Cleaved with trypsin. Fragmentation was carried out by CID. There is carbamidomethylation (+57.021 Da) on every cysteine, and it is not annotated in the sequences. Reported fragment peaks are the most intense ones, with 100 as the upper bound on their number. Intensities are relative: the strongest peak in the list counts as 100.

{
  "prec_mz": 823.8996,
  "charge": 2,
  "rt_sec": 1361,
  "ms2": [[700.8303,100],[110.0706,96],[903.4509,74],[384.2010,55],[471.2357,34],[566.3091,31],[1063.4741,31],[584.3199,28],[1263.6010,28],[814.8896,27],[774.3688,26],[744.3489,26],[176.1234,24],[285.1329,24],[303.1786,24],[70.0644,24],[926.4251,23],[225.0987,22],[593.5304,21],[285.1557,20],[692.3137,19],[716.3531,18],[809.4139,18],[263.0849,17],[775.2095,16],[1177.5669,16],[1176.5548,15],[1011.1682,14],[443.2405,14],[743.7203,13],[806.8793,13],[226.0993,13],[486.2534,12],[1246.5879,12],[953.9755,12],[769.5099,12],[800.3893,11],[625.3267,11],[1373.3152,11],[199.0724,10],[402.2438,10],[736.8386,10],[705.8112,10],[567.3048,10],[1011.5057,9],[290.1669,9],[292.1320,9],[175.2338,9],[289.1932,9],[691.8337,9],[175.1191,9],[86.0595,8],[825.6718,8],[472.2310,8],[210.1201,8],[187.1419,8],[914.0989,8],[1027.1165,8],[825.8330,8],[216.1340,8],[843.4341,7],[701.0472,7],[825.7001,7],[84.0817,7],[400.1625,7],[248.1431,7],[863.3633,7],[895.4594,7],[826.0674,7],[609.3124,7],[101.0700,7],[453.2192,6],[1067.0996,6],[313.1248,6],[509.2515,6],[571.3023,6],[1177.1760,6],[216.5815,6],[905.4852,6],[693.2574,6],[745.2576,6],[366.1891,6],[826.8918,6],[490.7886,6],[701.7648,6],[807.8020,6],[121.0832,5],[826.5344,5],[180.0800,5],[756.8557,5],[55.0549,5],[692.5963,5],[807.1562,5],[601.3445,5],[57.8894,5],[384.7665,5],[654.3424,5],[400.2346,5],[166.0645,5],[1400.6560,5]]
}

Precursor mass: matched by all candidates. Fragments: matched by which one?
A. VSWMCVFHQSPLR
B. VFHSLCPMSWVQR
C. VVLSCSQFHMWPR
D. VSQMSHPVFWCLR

VFHSLCPMSWVQR, labeled B.

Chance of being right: 0.99
Ions assigned: 700.8303 y11²⁺ | 110.0706 imm H | 903.4509 y7 | 384.2010 b3 | 471.2357 b4 | 566.3091 b5-H2O | 1063.4741 y8 | 584.3199 b5 | 1263.6010 y10 | 814.8896 precursor-H2O²⁺ | 774.3688 y12²⁺ | 744.3489 b6 | 285.1329 int FH | 303.1786 y2 | 70.0644 imm P | 225.0987 int HS | 692.3137 y11-NH3²⁺ | 716.3531 a6 | 1177.5669 y9 isotope | 1176.5548 y9 | 443.2405 a4 | 1246.5879 y10-NH3 | 402.2438 y3 | 736.8386 b12²⁺ | 691.8337 y11-H2O²⁺ | 175.1191 y1 | 101.0700 imm Q | 453.2192 b4-H2O | 571.3023 y4-NH3 | 366.1891 b3-H2O | 1400.6560 y11